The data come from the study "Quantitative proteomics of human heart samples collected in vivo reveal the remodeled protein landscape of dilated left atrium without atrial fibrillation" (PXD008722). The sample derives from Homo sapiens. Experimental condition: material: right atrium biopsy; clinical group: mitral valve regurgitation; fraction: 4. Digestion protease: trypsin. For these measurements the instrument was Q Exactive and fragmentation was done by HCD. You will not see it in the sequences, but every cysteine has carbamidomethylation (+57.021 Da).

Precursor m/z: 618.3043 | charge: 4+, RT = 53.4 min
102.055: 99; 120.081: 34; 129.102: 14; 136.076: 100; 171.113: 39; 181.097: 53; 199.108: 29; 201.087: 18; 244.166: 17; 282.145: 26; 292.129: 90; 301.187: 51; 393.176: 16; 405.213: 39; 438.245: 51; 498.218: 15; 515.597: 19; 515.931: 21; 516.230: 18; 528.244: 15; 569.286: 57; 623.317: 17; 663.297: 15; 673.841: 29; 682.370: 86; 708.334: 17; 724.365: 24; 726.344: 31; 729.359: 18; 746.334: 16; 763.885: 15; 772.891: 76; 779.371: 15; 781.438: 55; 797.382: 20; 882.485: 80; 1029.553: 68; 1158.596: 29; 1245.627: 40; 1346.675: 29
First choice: YQLYTGAEPTTSEFTVLMHGPK, secure
PTMs: none; Chemical formula: C112H168N26O35S; Calculated mass: 2469.1886 Da; Share of listed intensity explained: 94%; Species: Homo sapiens
Assignments: 136.08 Imm-Y; 102.06 Imm-E; 292.13 b(2); 682.37 y(6); 882.49 y(8); 772.89 y(14)(2+); 1029.55 y(9); 569.29 y(5); 781.44 y(7); 181.10 int PT-18; 301.19 y(3); 438.25 y(4); 1245.63 y(11); 171.11 int PT-28; 405.21 b(3); 120.08 Imm-F; 726.34 b(6); 1346.68 y(12); 673.84 y(12)(2+); 199.11 int PT; 1158.60 y(10); 724.37 y(13)(2+); 515.93 y(14)(3+) 13C; 797.38 b(7); 515.60 y(14)(3+); 516.23 int PTTSE; 201.09 int AE; 244.17 y(2); 623.32 y(11)(2+); 708.33 b(6)-18; 393.18 int YTGA; 663.30 int PTTSEF; 779.37 b(7)-18; 763.89 y(14)-18(2+); 129.10 y(1)-18